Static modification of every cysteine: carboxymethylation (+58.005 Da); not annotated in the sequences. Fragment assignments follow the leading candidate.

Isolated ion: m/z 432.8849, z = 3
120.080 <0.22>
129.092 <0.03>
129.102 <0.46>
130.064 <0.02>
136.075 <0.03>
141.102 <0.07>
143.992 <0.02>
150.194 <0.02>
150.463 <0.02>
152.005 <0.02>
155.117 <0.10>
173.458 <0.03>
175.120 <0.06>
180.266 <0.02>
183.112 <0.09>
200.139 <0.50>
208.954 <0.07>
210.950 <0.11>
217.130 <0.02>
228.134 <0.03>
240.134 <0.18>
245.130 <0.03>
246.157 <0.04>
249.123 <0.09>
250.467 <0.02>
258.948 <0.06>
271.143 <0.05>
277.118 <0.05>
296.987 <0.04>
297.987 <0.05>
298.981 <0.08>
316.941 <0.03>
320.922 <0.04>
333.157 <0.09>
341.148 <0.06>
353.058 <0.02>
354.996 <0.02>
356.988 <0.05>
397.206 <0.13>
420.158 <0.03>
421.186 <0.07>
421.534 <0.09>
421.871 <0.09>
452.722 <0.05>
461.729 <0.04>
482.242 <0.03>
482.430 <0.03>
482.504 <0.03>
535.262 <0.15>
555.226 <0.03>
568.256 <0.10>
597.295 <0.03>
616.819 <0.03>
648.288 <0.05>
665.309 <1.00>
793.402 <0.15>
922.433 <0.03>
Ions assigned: none made
Leading candidate: none found

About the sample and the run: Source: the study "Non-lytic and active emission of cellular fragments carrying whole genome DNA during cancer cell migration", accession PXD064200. Sample origin: Mus musculus. The proteins underwent trypsin digestion. Spectra were acquired on Orbitrap Fusion.